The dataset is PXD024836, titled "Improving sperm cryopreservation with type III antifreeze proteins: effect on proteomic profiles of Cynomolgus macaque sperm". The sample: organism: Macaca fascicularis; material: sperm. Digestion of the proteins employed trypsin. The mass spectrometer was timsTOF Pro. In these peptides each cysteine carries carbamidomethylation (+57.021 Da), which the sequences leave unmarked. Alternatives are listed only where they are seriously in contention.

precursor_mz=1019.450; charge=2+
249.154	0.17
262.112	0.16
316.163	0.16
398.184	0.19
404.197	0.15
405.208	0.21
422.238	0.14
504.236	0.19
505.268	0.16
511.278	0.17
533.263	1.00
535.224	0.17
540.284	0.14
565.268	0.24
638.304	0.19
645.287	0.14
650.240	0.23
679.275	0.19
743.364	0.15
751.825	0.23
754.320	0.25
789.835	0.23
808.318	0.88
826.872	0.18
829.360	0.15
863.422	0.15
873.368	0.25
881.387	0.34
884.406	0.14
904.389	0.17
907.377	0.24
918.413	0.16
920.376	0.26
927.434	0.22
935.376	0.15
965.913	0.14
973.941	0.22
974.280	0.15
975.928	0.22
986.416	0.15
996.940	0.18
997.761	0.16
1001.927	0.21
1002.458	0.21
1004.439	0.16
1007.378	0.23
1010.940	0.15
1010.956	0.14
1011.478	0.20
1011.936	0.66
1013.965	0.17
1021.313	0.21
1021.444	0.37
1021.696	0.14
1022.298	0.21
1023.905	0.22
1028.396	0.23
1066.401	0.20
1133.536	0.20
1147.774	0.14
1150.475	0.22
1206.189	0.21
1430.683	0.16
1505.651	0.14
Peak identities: 535.224: y4 | 650.240: y5 | 808.318: y7 | 907.377: y8 | 1133.536: y10 | 1505.651: y13 | 881.387: y15++ | 405.208: b3 | 533.263: b4 | 1002.458: y9-H2O | 249.154: a2 | 505.268: a4 | 1010.956: p-NH3++
Possible identities:
1. YLQQPDCLLVGTN[+0.9840]MDNR (0.70)
Neutral mass: 2036.885 Da